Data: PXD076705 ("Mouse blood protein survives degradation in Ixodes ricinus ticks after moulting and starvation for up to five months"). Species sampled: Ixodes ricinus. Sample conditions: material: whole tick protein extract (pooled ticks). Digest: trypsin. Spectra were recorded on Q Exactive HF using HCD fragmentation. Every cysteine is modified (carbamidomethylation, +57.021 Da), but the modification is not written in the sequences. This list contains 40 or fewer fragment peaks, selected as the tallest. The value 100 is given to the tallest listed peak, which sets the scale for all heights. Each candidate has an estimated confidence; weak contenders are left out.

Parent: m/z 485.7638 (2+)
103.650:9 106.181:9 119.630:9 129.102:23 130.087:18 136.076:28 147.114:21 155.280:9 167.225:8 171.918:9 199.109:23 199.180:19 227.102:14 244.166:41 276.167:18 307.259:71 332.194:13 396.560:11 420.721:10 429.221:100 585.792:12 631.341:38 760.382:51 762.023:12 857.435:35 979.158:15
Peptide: LPEGELGQK
Chance of being right: 99%
Modifications: none
Formula: C42H71N11O15
Theoretical neutral mass: 969.5131 Da
Mass error: -0.1 ppm
Intensity explained: 54%
Neutral mass: 969.513 Da
Order taken from the database: G4-L6, G7-Q8
Peak annotations:
429.221 → y_8++
760.382 → y_7
631.341 → y_6
857.435 → y_8
199.109 → int PE-CO
129.102 → y_1-H2O
147.114 → y_1
130.087 → y_1-NH3
227.102 → int PE
332.194 → y_3